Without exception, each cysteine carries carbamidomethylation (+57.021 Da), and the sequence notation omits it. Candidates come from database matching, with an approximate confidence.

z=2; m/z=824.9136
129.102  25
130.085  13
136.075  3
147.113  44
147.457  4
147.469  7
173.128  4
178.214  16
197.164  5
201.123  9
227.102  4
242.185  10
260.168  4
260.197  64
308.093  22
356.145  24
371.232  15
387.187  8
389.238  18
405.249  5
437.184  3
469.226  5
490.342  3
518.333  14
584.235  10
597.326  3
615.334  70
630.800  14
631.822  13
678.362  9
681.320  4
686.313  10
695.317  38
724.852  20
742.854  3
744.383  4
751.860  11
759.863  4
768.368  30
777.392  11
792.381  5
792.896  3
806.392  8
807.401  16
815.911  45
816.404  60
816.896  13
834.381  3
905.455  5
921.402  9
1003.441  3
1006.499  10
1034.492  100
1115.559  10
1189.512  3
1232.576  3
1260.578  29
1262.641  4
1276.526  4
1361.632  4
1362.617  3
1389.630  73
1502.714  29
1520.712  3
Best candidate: LSGEFSRQEPEELK (secure, 99%)
Modifications: none
Calculated mass: 1647.8104 Da
Mass error: +1.4 ppm
Backbone bonds with an ion: 10 of 13
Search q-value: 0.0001
Measured neutral mass: 1647.813 Da
Order taken from the database: G3-E4, S6-R7, P10-E11
Identified fragments: y1-H2O at 129.102, y1-NH3 at 130.085, y1 at 147.113, a2 at 173.128, b2 at 201.123, internal EP at 227.102, y2-H2O at 242.185, y2 at 260.197, internal EPE at 356.145, y3-H2O at 371.232, b4 at 387.187, y3 at 389.238, internal PEEL at 469.226, y5-H2O at 597.326, y5 at 615.334, b11++ at 630.800, y10++ at 631.822, b12-H2O++ at 686.313, b12++ at 695.317, y12++ at 724.852, b13-H2O++ at 742.854, y6 at 744.383, b13++ at 751.860, y13-NH3++ at 759.863, y13++ at 768.368, b7 at 777.392, prec-H2O++ at 815.911, prec-NH3++ at 816.404, prec-NH3++ isotope at 816.896, b8 at 905.455, a9 at 1006.499, b9 at 1034.492, y9 at 1115.559, a11 at 1232.576, b11 at 1260.578, y10 at 1262.641, a12 at 1361.632, a12 isotope at 1362.617, b12 at 1389.630, b13 at 1502.714

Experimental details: Recorded for this sample: run type: standard; material: synthetic tryptic peptide pool. Note that the data were acquired on Orbitrap Fusion ETD with HCD fragmentation. Origin: chemical peptide synthesis.